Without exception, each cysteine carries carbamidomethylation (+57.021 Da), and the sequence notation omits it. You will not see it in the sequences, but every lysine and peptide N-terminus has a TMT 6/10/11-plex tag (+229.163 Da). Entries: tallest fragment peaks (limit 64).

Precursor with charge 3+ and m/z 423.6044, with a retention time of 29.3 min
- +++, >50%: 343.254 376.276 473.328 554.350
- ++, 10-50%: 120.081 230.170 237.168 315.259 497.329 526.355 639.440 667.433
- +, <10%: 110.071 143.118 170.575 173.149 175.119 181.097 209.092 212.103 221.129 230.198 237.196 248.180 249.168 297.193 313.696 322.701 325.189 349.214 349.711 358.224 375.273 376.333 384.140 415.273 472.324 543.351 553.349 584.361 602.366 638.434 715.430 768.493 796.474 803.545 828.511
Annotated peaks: {"212.103": "PGG internal", "230.170": "intact tag", "237.168": "y2^2+", "315.259": "a1", "325.189": "PGGL internal", "343.254": "b1", "376.276": "y1", "473.328": "y2", "497.329": "b3", "526.355": "a4", "554.350": "b4", "584.361": "y3-18", "602.366": "y3", "639.440": "a5", "667.433": "b5", "796.474": "b6"}
Best match: LPGGLEPK
Confidence: 99%
Molecular formula: C53[13C]8H103N11[15N]2O15
Matched intensity: 83%
Organism: Homo sapiens
Order taken from the database: P2-G3

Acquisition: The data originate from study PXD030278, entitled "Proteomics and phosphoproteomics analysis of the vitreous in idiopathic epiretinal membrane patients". The sample under study is from Homo sapiens. Sample details: material: vitreous humor. Digested with trypsin. These are HCD spectra acquired on Orbitrap Exploris 480.